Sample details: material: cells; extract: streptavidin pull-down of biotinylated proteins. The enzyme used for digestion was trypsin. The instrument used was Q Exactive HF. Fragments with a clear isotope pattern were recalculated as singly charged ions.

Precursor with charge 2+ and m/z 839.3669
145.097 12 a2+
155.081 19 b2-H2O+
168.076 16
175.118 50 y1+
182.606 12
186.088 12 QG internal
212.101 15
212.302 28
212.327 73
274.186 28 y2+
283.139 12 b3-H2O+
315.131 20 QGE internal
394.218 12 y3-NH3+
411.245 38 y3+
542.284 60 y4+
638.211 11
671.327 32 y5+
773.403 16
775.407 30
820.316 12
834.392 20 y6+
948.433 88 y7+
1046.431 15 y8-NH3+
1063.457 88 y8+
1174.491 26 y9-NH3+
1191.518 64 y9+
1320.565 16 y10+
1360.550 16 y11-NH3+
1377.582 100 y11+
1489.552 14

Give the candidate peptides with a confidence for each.
ATQGEQDNYEMHVR
Probability correct: 0.99
Competing matches: none

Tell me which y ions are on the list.
y1, y2, y3, y4, y5, y6, y7, y8, y9, y10 and y11.

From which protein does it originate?
Mediator of RNA polymerase II transcription subunit 22 (MED22, Q15528), residues 51 to 64.

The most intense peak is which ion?
The ion observed at m/z 1377.582 is y11+. It represents the last 11 residues (GEQDNYEMHVR), charge 1+.